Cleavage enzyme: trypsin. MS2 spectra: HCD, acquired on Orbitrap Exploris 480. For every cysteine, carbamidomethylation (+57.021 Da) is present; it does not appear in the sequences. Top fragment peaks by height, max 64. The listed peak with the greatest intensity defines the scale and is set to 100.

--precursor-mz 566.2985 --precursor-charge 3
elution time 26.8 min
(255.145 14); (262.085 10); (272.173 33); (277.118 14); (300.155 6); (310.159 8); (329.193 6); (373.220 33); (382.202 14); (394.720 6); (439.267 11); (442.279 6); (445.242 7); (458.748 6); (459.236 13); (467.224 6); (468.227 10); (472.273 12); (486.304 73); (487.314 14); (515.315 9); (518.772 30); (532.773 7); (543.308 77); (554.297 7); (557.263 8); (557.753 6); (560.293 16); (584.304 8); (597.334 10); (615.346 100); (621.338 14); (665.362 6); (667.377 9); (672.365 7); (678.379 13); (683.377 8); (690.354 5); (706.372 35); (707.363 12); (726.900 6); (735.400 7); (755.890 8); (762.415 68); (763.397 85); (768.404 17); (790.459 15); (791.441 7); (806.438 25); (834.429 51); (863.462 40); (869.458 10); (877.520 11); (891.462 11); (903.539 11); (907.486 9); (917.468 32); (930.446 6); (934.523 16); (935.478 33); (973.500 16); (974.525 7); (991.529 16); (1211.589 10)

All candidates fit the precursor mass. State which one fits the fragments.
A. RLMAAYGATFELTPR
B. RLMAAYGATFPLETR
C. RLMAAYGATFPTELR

Candidate A, RLMAAYGATFELTPR. b and y ions that find a matching peak: 15 for A, 11 for B and 11 for C.

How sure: 99%
Assignments:
272.173	y2
373.220	y3
486.304	y4
615.346	y5
762.415	y6
863.462	y7
991.529	y9
472.273	b4
543.308	b5
706.372	b6
763.397	b7
382.202	b7++
834.429	b8
935.478	b9
1211.589	b11
255.145	y2-NH3
597.334	y5-H2O
458.748	y8-H2O++
917.468	b9-H2O
459.236	b9-H2O++
532.773	b10-H2O++
515.315	a5
678.379	a6
735.400	a7
806.438	a8
907.486	a9
560.293	parent-H2O+++
277.118	int FE